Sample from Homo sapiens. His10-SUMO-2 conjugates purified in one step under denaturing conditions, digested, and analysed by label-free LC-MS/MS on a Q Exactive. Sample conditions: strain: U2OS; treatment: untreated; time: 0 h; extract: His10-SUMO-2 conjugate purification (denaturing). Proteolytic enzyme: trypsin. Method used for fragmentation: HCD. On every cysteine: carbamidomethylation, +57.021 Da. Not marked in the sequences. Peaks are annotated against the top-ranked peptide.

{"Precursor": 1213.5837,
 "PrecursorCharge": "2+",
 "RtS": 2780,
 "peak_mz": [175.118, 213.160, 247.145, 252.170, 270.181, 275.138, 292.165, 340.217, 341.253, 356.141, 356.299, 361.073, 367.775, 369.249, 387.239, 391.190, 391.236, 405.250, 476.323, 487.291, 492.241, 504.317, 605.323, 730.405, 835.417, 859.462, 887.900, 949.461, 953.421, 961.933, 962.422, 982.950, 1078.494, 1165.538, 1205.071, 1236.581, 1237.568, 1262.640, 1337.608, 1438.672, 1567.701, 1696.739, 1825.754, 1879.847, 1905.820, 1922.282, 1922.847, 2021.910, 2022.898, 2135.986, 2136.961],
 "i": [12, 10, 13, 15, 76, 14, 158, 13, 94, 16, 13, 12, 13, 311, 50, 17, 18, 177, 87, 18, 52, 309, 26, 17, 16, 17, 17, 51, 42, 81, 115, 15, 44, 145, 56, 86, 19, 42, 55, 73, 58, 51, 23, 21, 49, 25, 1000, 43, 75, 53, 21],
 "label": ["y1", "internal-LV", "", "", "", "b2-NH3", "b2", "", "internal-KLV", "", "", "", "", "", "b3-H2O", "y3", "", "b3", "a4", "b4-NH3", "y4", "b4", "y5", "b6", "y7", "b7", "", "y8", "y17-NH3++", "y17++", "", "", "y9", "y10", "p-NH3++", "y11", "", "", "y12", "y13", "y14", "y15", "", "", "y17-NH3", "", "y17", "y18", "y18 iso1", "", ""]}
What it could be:
1) YKLVPEEETTASENTEITSER - 99%
Explained intensity: 78%
From protein: Remodeling and spacing factor 1 (RSF1, Q96T23)
Species: Homo sapiens
Order taken from the database: Y1-K2, P5-E6, T15-E16, S19-E20